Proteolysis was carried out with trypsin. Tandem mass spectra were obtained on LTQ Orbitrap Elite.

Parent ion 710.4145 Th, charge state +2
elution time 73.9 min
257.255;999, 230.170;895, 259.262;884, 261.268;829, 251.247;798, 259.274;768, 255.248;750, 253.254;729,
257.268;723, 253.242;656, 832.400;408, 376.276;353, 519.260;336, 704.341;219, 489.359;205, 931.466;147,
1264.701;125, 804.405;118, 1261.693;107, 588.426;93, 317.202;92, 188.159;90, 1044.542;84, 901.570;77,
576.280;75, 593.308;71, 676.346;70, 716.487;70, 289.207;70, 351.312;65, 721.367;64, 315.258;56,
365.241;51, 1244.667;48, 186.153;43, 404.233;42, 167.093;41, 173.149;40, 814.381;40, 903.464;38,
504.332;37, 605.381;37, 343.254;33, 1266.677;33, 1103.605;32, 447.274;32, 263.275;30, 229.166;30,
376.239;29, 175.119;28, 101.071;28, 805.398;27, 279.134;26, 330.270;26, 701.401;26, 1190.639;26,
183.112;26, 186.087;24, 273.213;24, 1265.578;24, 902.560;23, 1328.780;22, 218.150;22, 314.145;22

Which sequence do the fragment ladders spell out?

Precursor m/z 710.4145 at 2+ works out to 1418.814 Da neutral mass.

Reading from the C-terminal end, the y series starts at water plus a proton (19.018):
y1 376.276: +357.258 = K(+229.16)
y2 489.359: +113.083 = L/I
y3 588.426: +99.067 = V
y4 716.487: +128.061 = Q
y6 901.570: +185.083 = a gap that may be A + N, or G + Q (this step gives no order)
From: last y ion; to: whole peptide (MH+); difference: 518.25 = a gap that may be C(+57.02) + E, after taking off the terminal +229.16 (this step gives no order)

Series: b; read from: N-terminus; start: a proton (1.007):
b1 317.202: +316.195 = S with the terminal +229.16
b2 404.233: +87.031 = S
b3 519.260: +115.027 = D
b4 576.280: +57.020 = G
b5 704.341: +128.061 = Q
b6 832.400: +128.059 = Q
b7 931.466: +99.066 = V
b8 1044.542: +113.076 = L/I
Subtracting water and the last b ion from MH+: 357.27 = K(+229.16)

Record: peptide [TMT6plex]-SSDGQQVLK[TMT6plex], matched; mass 1418.813 Da, calculated. The ladders do not distinguish L from I.

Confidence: very strong, 99%
Fragment ions: y1 at 376.276, y2 at 489.359, y3 at 588.426, y4 at 716.487, y6 at 901.570, b1 at 317.202, b2 at 404.233, b3 at 519.260, b4 at 576.280, b5 at 704.341, b6 at 832.400, b7 at 931.466, b8 at 1044.542, b6-H2O at 814.381, a1 at 289.207, a2 at 376.239, a5 at 676.346, a6 at 804.405, parent-H2O^2 at 701.401, imm(Q) at 101.071, cleaved tag at 230.170